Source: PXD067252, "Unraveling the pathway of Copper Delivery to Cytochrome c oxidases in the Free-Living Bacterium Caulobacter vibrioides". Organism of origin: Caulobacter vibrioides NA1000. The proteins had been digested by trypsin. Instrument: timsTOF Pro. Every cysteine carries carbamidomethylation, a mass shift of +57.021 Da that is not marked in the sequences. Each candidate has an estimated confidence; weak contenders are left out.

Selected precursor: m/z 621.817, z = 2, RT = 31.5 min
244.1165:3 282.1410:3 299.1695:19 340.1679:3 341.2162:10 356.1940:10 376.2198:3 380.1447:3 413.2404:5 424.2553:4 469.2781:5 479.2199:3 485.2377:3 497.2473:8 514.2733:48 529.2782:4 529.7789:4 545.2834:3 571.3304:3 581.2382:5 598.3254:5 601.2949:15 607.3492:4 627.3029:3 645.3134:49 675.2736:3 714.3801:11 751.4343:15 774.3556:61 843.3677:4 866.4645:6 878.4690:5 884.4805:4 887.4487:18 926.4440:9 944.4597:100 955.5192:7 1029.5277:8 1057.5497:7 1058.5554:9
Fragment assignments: 514.2733: y4; 645.3134: y5 +M; 774.3556: y6 +E; 887.4487: y7 +I; 944.4597: y8 +G; 1057.5497: y9 +I; 529.2782: y9²⁺; 299.1695: b3 +NAI; 356.1940: b4 +G; 469.2781: b5 +I; 598.3254: b6 +E; 497.2473: y4-NH3; 926.4440: y8-H2O; 282.1410: b3-NH3; 413.2404: int. IGIE; 529.7789: y9²⁺ M+1
Candidate peptides:
#1 NAIGIEMPNQR: 99%
Molecular formula: C51H87N17O17S
Calculated monoisotopic mass: 1241.6187 Da
Explained intensity: 72%
Cleavages seen: 6 of 10
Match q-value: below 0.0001
Likely also present: LTYDPEALPPK, charge 2, m/z 622.33; its peaks: 341.2162: y3; 751.4343: y7; 866.4645: y8; 1029.5277: y9